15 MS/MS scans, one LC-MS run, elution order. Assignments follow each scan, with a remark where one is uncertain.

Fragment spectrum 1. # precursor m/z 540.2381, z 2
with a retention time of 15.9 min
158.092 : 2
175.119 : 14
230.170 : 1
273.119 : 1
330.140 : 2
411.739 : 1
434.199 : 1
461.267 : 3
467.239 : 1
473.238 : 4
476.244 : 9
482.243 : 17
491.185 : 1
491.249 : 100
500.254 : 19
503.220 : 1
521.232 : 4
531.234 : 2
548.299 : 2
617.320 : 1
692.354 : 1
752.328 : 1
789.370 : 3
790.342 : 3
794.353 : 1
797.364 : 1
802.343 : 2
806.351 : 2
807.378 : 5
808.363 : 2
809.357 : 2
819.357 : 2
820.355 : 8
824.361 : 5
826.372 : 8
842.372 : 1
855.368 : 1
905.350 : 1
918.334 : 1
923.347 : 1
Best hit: [TMTpro]-SS[Phospho]SSGDR
Estimated confidence: 55%
Alternatives: [TMTpro]-S[Phospho]SSSGDR (35%)
The doubt is over which residue is modified.
Explained peaks for the leading candidate:
158.09	y_1-NH3
175.12	y_1
273.12	y_2-NH3
330.14	y_3-NH3
434.20	y_4
461.27	b_2-H3PO4
491.25	p-H3PO4++
503.22	y_5-H2O
521.23	y_5
531.23	p-H2O++
548.30	b_3-H3PO4
692.35	b_5-H3PO4
807.38	b_6-H3PO4
905.35	b_6

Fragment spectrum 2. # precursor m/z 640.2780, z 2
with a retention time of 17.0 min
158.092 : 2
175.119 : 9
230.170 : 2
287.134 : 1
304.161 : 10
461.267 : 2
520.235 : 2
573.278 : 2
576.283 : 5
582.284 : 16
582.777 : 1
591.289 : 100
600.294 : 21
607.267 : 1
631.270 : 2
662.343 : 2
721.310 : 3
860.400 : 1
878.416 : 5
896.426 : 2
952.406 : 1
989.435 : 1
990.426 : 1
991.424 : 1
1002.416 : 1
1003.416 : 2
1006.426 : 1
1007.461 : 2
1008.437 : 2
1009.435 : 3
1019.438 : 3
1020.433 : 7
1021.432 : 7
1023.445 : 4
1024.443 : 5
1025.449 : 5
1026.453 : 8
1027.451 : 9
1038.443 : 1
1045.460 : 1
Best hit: [TMTpro]-S[Phospho]SNSSEER
Estimated confidence: 60%
Alternatives: [TMTpro]-SS[Phospho]NSSEER (40%)
The doubt is over which residue is modified.
Explained peaks for the leading candidate:
158.09	y_1-NH3
175.12	y_1
287.13	y_2-NH3
304.16	y_2
461.27	b_2-H3PO4
520.24	y_4
591.29	p-H3PO4++
607.27	y_5
631.27	p-H2O++
662.34	b_4-H3PO4
721.31	y_6
878.42	b_6-H3PO4
1007.46	b_7-H3PO4

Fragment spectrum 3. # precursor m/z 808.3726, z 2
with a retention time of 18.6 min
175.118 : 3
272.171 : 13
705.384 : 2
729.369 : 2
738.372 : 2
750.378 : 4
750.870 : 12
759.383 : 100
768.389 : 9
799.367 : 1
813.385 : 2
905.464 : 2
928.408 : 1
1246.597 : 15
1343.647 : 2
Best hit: [TMTpro]-ERDAEQSGS[Phospho]PR
Estimated confidence: 90%
Alternatives: [TMTpro]-ERDAEQS[Phospho]GSPR (10%)
The doubt is over which residue is modified.
Explained peaks for the leading candidate:
175.12	y_1
272.17	y_2
705.38	b_3
759.38	p-H3PO4++
799.37	p-H2O++
813.39	y_8-H3PO4
905.46	b_5
928.41	y_9-H3PO4
1246.60	b_9-H3PO4
1343.65	b_10-H3PO4

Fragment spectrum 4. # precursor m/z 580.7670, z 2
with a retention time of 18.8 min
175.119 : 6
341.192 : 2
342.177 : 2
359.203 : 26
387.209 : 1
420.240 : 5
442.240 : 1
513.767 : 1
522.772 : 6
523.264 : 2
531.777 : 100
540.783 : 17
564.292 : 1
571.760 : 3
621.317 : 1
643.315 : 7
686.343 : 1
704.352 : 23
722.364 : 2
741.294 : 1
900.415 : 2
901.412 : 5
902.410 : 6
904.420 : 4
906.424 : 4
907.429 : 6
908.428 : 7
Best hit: [TMTpro]-DGSGT[Phospho]PSR
Estimated confidence: 95%
Explained peaks:
175.12	y_1
341.19	y_3-H2O
342.18	y_3-NH3
359.20	y_3
420.24	b_1
442.24	y_4-H3PO4
531.78	p-H3PO4++
564.29	b_3
571.76	p-H2O++
621.32	b_4
643.32	y_7-H3PO4
704.35	b_5-H3PO4
741.29	y_7

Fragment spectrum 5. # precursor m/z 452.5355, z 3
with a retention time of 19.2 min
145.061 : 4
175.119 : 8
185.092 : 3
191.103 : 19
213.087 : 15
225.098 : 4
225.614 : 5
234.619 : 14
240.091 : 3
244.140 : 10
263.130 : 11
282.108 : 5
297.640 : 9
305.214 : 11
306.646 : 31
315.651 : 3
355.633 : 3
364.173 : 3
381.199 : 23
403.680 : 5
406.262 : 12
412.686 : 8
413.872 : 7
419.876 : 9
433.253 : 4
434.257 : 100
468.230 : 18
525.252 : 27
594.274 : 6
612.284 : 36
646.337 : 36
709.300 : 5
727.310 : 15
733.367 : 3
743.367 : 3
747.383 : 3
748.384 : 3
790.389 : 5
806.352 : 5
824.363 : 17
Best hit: [TMTpro]-EPDSGSHS[Phospho]R
Estimated confidence: 99%
Explained peaks:
145.06	internal SG
175.12	y_1
185.09	internal PD-CO
191.10	y_3-H3PO4++
213.09	internal PD
225.10	internal SH
234.62	y_4-H3PO4++
240.09	y_3++
244.14	y_2-H3PO4
263.13	y_5-H3PO4++
305.21	intact tag
306.65	y_6-H3PO4++
355.63	y_6++
381.20	y_3-H3PO4
406.26	a_1
412.69	y_8-H3PO4++
419.88	p-H3PO4+++
434.26	b_1
468.23	y_4-H3PO4
525.25	y_5-H3PO4
612.28	y_6-H3PO4
646.34	b_3
727.31	y_7-H3PO4
733.37	b_4
790.39	b_5
824.36	y_8-H3PO4

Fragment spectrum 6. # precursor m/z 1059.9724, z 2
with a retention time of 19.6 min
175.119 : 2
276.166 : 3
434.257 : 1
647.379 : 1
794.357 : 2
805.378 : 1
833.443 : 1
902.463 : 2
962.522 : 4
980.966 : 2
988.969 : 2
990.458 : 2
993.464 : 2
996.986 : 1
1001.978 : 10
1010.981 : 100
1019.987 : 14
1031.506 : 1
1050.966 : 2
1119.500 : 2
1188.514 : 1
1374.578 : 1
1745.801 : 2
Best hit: [TMTpro]-EGRGES[Phospho]ENAGTNQETR
Estimated confidence: 99%
Explained peaks:
175.12	y_1
276.17	y_2
434.26	b_1
647.38	b_3
794.36	y_15-H3PO4++
805.38	y_7
833.44	b_5
902.46	b_6-H3PO4
990.46	y_9
1010.98	p-H3PO4++
1031.51	b_7-H3PO4
1050.97	p-H2O++
1119.50	y_10
1188.51	y_11-H3PO4
1374.58	y_13-H3PO4
1745.80	b_14-H3PO4

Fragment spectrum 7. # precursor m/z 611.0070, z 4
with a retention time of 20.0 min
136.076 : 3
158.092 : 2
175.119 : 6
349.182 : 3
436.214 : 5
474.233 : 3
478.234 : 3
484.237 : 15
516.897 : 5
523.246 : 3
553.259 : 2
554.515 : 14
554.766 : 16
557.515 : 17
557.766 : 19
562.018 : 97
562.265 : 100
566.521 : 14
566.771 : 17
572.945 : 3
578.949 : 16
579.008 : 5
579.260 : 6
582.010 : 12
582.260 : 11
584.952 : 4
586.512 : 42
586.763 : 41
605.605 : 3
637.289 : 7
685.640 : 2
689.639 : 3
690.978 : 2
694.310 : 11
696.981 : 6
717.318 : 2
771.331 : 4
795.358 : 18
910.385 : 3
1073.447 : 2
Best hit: [TMTpro]-S[Phospho]SSRGGS[Phospho]REYDTGGGSSSSR
Estimated confidence: 40%
Alternatives: [TMTpro]-SS[Phospho]SRGGS[Phospho]REYDTGGGSSSSR (20%); [TMTpro]-SSS[Phospho]RGGS[Phospho]REYDTGGGSSSSR (15%); [TMTpro]-S[Phospho]S[Phospho]SRGGSREYDTGGGSSSSR (5%)
The doubt is over which residue is modified.
Explained peaks for the leading candidate:
136.08	immonium Y
158.09	y_1-NH3
175.12	y_1
349.18	y_3
436.21	y_4
523.25	y_5
586.51	p-H3PO4++++
586.76	p-H3PO4++++ isotope
637.29	y_7
694.31	y_8
771.33	y_16-H3PO4++
795.36	y_9
910.39	y_10
1073.45	y_11

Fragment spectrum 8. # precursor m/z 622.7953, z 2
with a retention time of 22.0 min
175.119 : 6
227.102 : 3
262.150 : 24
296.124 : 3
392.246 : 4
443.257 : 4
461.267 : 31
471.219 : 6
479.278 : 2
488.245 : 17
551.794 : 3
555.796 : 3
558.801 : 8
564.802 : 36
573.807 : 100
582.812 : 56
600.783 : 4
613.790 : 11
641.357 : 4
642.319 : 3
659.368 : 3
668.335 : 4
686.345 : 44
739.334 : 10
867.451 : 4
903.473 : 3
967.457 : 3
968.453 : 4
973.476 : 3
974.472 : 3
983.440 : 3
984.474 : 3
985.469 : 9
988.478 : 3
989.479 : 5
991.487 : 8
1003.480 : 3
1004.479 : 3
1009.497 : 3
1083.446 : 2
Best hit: [TMTpro]-SS[Phospho]PTPESR
Estimated confidence: 98%
Explained peaks:
175.12	y_1
227.10	internal PE
262.15	y_2
392.25	b_1
461.27	b_2-H3PO4
471.22	y_4-NH3
488.25	y_4
573.81	p-H3PO4++
613.79	p-H2O++
659.37	b_4-H3PO4
668.34	y_6-H2O
686.35	y_6
739.33	b_4-H2O
983.44	b_6

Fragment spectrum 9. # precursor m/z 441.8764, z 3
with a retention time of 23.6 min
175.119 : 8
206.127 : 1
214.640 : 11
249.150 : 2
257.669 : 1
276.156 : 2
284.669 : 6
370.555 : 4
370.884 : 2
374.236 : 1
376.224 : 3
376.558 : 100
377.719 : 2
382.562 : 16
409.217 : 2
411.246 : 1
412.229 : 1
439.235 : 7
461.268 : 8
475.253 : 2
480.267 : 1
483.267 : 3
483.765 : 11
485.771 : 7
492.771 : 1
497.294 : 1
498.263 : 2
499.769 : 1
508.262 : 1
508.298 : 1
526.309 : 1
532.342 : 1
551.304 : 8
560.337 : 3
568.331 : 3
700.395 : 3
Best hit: [TMTpro]-S[Phospho]SVAS[Phospho]PRR
Estimated confidence: 90%
Alternatives: [TMTpro]-SS[Phospho]VAS[Phospho]PRR (10%)
The doubt is over which residue is modified.
Explained peaks for the leading candidate:
175.12	y_1
206.13	y_3-NH3++
214.64	y_3++
249.15	y_4-H3PO4++
284.67	y_5-H3PO4++
377.72	y_7-H3PO4++
409.22	p-H3PO4+++
411.25	y_3-NH3
461.27	b_2-H3PO4
497.29	y_4-H3PO4
560.34	b_3-H3PO4
568.33	y_5-H3PO4

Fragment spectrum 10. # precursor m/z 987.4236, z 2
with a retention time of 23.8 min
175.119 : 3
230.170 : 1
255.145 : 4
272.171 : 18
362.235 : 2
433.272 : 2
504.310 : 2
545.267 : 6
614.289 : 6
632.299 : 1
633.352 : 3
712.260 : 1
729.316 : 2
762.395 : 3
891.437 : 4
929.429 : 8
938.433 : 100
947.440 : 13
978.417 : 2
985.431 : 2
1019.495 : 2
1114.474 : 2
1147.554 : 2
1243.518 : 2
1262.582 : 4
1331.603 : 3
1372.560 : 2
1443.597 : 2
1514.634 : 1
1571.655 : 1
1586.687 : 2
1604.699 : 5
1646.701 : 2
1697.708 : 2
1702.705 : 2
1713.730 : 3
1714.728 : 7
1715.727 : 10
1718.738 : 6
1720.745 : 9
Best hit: [TMTpro]-GAAEEEQQDS[Phospho]GSEPR
Estimated confidence: 95%
Explained peaks:
175.12	y_1
255.15	y_2-NH3
272.17	y_2
362.24	b_1
433.27	b_2
504.31	b_3
545.27	y_5
614.29	y_6-H3PO4
633.35	b_4
712.26	y_6
729.32	y_7-H3PO4
762.40	b_5
891.44	b_6
938.43	p-H3PO4++
978.42	p-H2O++
985.43	y_9-H3PO4
1019.50	b_7
1114.47	y_10-H3PO4
1147.55	b_8
1243.52	y_11-H3PO4
1262.58	b_9
1331.60	b_10-H3PO4
1372.56	y_12-H3PO4
1443.60	y_13-H3PO4
1514.63	y_14-H3PO4
1604.70	b_13-H3PO4

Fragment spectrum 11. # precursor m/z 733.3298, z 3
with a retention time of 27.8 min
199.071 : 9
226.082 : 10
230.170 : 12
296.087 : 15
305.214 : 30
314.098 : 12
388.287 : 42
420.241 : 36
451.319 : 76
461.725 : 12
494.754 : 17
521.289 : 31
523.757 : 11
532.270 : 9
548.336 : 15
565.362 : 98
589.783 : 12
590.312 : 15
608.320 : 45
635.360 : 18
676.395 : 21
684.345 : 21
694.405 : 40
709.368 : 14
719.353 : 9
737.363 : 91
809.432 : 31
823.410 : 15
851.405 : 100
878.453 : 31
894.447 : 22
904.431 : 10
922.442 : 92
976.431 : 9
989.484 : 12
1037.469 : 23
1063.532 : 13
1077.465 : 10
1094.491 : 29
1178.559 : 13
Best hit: [TMTpro]-DTSENADGQS[Phospho]DENK[TMTpro]
Estimated confidence: 99%
Explained peaks:
305.21	intact tag
420.24	b_1
451.32	y_1
521.29	b_2
532.27	y_7-H3PO4++
548.34	y_2-NH3
565.36	y_2
589.78	y_8-H3PO4++
590.31	b_3-H2O
608.32	b_3
676.40	y_3-H2O
694.41	y_3
709.37	a_4
719.35	b_4-H2O
737.36	b_4
809.43	y_4
823.41	a_5
851.41	b_5
878.45	y_5-H3PO4
894.45	a_6
904.43	b_6-H2O
922.44	b_6
976.43	y_5
1037.47	b_7
1063.53	y_7-H3PO4
1077.47	b_8-NH3
1094.49	b_8
1178.56	y_8-H3PO4

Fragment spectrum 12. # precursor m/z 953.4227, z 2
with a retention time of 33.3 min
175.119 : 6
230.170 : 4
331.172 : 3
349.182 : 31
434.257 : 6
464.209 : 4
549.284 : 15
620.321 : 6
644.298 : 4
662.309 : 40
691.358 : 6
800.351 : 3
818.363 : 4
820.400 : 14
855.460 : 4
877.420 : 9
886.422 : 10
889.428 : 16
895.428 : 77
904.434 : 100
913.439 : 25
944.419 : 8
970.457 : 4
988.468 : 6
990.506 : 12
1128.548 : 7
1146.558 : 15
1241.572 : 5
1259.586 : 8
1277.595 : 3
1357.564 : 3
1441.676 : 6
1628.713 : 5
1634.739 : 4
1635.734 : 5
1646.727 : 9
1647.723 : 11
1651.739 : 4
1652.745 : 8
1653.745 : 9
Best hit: [TMTpro]-EDAAEGLSS[Phospho]PTDSSR
Estimated confidence: 95%
Explained peaks:
175.12	y_1
331.17	y_3-H2O
349.18	y_3
434.26	b_1
464.21	y_4
549.28	b_2
620.32	b_3
644.30	y_6-H2O
662.31	y_6
691.36	b_4
818.36	y_8-H3PO4
820.40	b_5
877.42	b_6
904.43	p-H3PO4++
944.42	p-H2O++
988.47	y_10-H3PO4
990.51	b_7
1146.56	b_9-H3PO4
1259.59	y_13-H3PO4
1357.56	y_13

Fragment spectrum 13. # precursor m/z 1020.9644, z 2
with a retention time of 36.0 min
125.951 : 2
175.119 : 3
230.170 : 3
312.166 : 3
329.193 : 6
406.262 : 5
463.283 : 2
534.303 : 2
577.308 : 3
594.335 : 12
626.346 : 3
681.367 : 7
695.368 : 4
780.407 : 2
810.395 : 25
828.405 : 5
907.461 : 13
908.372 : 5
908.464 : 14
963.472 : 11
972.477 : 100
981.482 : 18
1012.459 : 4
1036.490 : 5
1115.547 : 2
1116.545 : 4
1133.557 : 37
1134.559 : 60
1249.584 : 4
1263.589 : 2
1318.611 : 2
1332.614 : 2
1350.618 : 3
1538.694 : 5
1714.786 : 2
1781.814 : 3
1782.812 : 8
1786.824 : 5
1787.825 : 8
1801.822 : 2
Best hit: [TMTpro]-TGYS[Phospho]DPEPESPPAPGR
Estimated confidence: 99%
Explained peaks:
175.12	y_1
312.17	y_3-NH3
329.19	y_3
406.26	b_1
463.28	b_2
577.31	y_6-NH3
594.34	y_6
626.35	b_3
681.37	y_7
695.37	b_4-H3PO4
907.46	y_9
908.37	b_5
908.46	y_9 isotope
1012.46	p-NH3++
1115.55	y_11-H2O
1133.56	y_11

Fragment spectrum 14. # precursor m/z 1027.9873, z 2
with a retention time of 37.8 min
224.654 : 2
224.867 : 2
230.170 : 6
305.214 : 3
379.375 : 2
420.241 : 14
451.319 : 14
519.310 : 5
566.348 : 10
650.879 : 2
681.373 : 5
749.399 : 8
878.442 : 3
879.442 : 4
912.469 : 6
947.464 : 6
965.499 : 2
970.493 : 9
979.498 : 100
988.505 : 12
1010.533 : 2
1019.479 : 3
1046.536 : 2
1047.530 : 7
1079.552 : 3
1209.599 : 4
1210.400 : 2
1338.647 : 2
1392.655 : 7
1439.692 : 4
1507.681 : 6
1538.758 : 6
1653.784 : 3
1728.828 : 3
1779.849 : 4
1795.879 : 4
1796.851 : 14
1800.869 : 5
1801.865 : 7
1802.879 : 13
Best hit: [TMTpro]-DVTEES[Phospho]VTEDDK[TMTpro]
Estimated confidence: 98%
Explained peaks:
305.21	intact tag
420.24	b_1
451.32	y_1
519.31	b_2
566.35	y_2
681.37	y_3
749.40	b_4
878.44	b_5
947.46	b_6-H3PO4
1010.53	y_6
1019.48	p-NH3++
1046.54	b_7-H3PO4
1079.55	y_7-H3PO4

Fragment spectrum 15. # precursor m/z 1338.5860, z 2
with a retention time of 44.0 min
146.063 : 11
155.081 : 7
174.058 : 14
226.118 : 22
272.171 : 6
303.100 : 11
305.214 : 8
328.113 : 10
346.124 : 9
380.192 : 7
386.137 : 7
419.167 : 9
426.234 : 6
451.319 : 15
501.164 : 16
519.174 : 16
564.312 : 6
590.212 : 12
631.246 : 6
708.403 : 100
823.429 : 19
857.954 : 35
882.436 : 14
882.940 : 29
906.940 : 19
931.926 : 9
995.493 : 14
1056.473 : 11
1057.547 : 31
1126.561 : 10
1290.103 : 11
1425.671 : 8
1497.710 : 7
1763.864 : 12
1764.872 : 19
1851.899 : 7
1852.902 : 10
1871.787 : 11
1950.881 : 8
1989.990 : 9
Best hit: [Acetyl]-METDAPQPGLASPDS[Phospho]PHDPC[Carbamidomethyl]K[TMTpro]
Estimated confidence: 95%
Explained peaks:
146.06	a_1
155.08	internal PG
174.06	b_1
226.12	internal PQ
303.10	b_2
305.21	intact tag
328.11	internal ETD-H2O
346.12	internal ETD
380.19	internal PQPG
386.14	b_3-H2O
426.23	internal PGLAS
451.32	y_1
501.16	b_4-H2O
519.17	b_4
564.31	internal PQPGLA
590.21	b_5
708.40	y_3
823.43	y_4
882.44	y_14-H3PO4++
882.94	y_14-H3PO4++ isotope
1057.55	y_6
1126.56	y_7-H3PO4
1425.67	y_10-H3PO4
1763.86	y_14-H3PO4
1764.87	y_14-H3PO4 isotope

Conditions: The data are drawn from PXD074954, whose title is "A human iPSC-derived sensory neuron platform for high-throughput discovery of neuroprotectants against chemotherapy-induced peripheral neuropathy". Species sampled: Homo sapiens. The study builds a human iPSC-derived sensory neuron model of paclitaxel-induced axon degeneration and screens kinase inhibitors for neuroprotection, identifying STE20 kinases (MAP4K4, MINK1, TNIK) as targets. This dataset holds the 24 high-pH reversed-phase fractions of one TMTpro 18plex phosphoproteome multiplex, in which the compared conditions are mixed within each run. The sample: run type: fraction series; extract: Fe-NTA phosphopeptide enrichment; fraction: 17. The protease here was trypsin. Run on Orbitrap Ascend, fragmented with HCD.